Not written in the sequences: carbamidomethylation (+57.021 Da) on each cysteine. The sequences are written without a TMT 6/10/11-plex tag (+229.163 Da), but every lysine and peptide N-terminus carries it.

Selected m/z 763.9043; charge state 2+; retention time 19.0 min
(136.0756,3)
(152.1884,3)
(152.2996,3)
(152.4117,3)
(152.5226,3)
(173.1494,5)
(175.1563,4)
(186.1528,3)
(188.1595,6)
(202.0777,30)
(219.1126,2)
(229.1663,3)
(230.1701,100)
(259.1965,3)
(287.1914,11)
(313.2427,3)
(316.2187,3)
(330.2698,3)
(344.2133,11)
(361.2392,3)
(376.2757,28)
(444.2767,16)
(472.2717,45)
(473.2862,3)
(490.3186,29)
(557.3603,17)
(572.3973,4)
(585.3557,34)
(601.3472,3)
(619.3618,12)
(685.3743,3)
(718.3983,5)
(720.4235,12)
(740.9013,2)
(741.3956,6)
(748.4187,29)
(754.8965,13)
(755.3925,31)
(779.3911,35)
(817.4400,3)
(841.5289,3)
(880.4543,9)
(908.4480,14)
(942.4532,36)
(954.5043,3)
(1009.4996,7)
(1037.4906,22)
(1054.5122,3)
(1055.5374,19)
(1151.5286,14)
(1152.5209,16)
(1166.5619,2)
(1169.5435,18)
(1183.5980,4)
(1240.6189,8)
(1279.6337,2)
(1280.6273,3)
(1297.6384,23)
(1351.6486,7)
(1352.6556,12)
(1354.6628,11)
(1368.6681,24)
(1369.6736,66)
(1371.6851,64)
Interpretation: GGQLYCENK
Match confidence: 99%
Modified residues: only the fixed ones | Matched intensity: 62% | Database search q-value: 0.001 | Residues whose order the peaks leave open: none
Fragment annotation:
136.0756	imm. Y
230.1701	intact tag
259.1965	a_1
287.1914	b_1
316.2187	a_2
344.2133	b_2
376.2757	y_1
444.2767	a_3
472.2717	b_3
490.3186	y_2
557.3603	a_4
585.3557	b_4
601.3472	y_3-H2O
619.3618	y_3
720.4235	a_5
748.4187	b_5
754.8965	p-H2O²⁺
755.3925	p-NH3²⁺
779.3911	y_4
880.4543	a_6
908.4480	b_6
942.4532	y_5
1009.4996	a_7
1037.4906	b_7
1055.5374	y_6
1151.5286	b_8
1166.5619	y_7-NH3
1183.5980	y_7
1240.6189	y_8

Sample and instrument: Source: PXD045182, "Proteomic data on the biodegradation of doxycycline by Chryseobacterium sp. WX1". organism=Chryseobacterium sp. P567. Sample conditions: strain: WX1; material: cells; time: 24 h; medium: doxycycline degradation medium. The proteins were cleaved with trypsin. Mass spectrometer Orbitrap Exploris 480, fragmentation HCD.